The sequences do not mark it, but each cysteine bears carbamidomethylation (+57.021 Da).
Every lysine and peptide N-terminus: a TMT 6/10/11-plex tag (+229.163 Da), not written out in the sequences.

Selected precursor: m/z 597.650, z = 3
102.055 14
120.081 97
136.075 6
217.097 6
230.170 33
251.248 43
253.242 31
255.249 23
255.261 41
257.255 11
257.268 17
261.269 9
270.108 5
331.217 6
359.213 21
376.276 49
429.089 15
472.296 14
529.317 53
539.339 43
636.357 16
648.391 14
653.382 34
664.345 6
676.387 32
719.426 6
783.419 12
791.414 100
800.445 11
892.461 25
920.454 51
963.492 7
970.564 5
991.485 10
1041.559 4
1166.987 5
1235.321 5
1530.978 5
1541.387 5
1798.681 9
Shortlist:
1) ELGFDEAFNYK (prob. 99%)
Mods: only the fixed ones; Molecular formula: C78[13C]8H125N15[15N]2O24; Monoisotopic mass: 1789.9292 Da; Order taken from the database: none
Labelled peaks:
ion	m/z
imm(E)	102.055
imm(F)	120.081
imm(Y)	136.075
cleaved tag	230.170
a(1)+	331.217
b(1)+	359.213
y(1)+	376.276
b(2)+	472.296
b(3)+	529.317
y(2)+	539.339
y(3)-NH3+	636.357
a(4)+	648.391
y(3)+	653.382
b(4)+	676.387
y(4)-NH3+	783.419
b(5)+	791.414
y(4)+	800.445
a(6)+	892.461
b(6)+	920.454
a(7)+	963.492
b(7)+	991.485

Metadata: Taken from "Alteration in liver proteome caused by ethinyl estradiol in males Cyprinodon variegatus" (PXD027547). The sample was taken from Cyprinodon variegatus. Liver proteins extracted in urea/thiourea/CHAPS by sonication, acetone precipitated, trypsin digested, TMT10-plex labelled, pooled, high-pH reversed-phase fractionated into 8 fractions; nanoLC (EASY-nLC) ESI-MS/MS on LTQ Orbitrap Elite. Sample details: run type: fraction series; material: liver; sex: male; TMT mix: 5 ethinyl estradiol 100 ng/L pools and 5 solvent control (DMSO) pools; time: 7 days exposure. Cleaved with trypsin. The mass spectrometer used for acquisition was LTQ Orbitrap Elite.